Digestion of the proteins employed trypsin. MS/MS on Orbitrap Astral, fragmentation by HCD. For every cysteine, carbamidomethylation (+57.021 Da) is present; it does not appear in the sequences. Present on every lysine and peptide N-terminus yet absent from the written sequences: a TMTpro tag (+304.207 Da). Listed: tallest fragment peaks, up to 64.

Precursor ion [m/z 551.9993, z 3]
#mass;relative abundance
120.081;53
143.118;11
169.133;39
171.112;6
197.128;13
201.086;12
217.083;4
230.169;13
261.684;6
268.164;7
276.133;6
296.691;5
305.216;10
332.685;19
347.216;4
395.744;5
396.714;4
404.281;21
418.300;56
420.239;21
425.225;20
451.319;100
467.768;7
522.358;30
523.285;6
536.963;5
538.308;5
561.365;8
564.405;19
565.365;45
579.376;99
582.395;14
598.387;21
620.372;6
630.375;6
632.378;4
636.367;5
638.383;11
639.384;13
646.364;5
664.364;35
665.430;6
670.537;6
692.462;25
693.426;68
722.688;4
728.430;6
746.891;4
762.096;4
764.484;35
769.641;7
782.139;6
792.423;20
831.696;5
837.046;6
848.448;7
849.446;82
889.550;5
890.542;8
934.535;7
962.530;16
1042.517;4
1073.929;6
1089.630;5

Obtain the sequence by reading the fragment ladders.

Charge 3+ and m/z 551.9993 put the neutral mass of the precursor at 1652.976 Da.

y series | from C-terminus | start H2O + H+ (19.018):
y1 451.319: +432.301 = K(+304.21)
y2 522.358: +71.039 = A
y3 579.376: +57.018 = G
y4 692.462: +113.086 = L/I
Remainder from the last y ion to MH+: 961.52 = a stretch that the mass alone does not identify

Reading the b ions from the N-terminus, with a proton (1.007) as the start:
b1 420.239: +419.232 = D with the terminal +304.21
b3 664.364: +244.125 = maybe F + P, or L/I + M; order not shown
b4 792.423: +128.059 = Q
b5 849.446: +57.023 = G
b6 962.530: +113.084 = L/I

Together the steps give D(244.125 Da)QGLLGAK, with each open stretch written as its mass. Read L as L or I.

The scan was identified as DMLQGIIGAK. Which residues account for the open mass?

244.125 Da is ML, whose residues add up to 244.125.
The whole peptide comes to 1652.978 Da, against 1652.976 measured.

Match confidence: very strong
Assignments: internal GI-CO (143.12), internal GI (171.11), y2++ (261.68), cleaved tag (305.22), b1+ (420.24), y1+ (451.32), y2+ (522.36), a2+ (523.29), y3-H2O+ (561.37), y3+ (579.38), a3+ (636.37), b3+ (664.36), y4+ (692.46), b4+ (792.42), b5+ (849.45), a6+ (934.54), b6+ (962.53)